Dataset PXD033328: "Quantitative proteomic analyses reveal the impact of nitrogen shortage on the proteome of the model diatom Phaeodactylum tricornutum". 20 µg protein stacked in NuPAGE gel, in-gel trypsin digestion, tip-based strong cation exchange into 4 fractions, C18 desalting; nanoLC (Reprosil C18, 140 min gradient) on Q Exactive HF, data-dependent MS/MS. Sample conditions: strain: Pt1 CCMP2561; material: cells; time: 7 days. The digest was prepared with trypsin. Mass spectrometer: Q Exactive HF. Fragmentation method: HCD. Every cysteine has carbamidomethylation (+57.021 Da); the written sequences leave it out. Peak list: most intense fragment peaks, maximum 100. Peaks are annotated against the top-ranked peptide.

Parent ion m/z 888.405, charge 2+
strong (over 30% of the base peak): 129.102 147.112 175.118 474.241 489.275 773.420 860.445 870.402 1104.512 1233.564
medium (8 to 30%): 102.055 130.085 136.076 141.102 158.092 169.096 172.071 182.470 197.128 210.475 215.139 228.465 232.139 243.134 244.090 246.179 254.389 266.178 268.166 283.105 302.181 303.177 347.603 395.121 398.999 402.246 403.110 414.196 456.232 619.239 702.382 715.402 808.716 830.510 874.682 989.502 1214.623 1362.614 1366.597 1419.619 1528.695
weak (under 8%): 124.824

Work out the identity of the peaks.
102.055 [imm. E], 158.092 [y1-NH3], 172.071 [int NG], 175.118 [y1], 215.139 [a2], 232.139 [y2], 243.134 [b2], 244.090 [int EN], 303.177 [y3], 402.246 [y4], 414.196 [b4], 489.275 [y5], 702.382 [y7], 773.420 [y8], 860.445 [y9], 989.502 [y10], 1104.512 [y11], 1233.564 [y12], 1362.614 [y13], 1419.619 [y14]

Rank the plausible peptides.
LENGEEDESANVSVAGR - 99%

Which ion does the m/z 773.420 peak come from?
At m/z 773.420: y8, corresponding to the last 8 residues (ANVSVAGR), charge 1+.

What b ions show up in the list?
b2 and b4.

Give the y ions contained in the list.
y1, y2, y3, y4, y5, y7, y8, y9, y10, y11, y12, y13 and y14.